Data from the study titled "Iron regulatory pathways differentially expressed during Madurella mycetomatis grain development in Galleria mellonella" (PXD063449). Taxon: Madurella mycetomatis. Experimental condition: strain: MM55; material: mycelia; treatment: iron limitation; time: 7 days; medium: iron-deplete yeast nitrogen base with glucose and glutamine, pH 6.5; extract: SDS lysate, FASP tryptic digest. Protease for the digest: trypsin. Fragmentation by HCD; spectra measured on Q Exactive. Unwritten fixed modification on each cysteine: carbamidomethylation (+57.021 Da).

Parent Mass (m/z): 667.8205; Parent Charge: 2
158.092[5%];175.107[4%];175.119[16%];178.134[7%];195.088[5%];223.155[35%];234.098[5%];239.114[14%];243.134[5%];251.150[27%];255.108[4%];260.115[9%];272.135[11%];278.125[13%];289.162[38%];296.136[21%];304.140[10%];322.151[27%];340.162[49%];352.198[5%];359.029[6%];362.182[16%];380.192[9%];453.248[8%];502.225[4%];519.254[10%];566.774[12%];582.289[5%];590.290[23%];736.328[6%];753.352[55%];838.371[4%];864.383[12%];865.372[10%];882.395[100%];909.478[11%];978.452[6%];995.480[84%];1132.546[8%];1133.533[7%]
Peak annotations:
y1+ +R	175.119
y2+ +N	289.162
y4+ +TE	519.254
y5+ +A	590.290
y6+ +Y	753.352
y7+ +E	882.395
y8+ +L	995.480
y9+ +H	1132.546
y9++	566.774
b3+ +TTH	340.162
b4+ +L	453.248
b5+ +E	582.289
y1-NH3+	158.092
y2-NH3+	272.135
y4-NH3+	502.225
y6-NH3+	736.328
y7-H2O+	864.383
y7-NH3+	865.372
y8-NH3+	978.452
b3-H2O+	322.151
a2+	175.107
int HL-CO	223.155
int TH	239.114
int LE	243.134
int HL	251.150
int THL	352.198
int HLE-H2O	362.182
int HLE	380.192
Match: TTHLEYATENR
Chance of being right: 0.99
Other candidates: none
Modified residues: none
Molecular formula: C56H87N17O21
Precursor error: +0.2 ppm
Intensity explained: 86%
Bonds covered: 8 of 10
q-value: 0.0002
Protein's organism: Madurella mycetomatis
Measured neutral mass: 1333.626 Da
Termini: one end was not made by the enzyme
Stretches of unproven order: T8-E9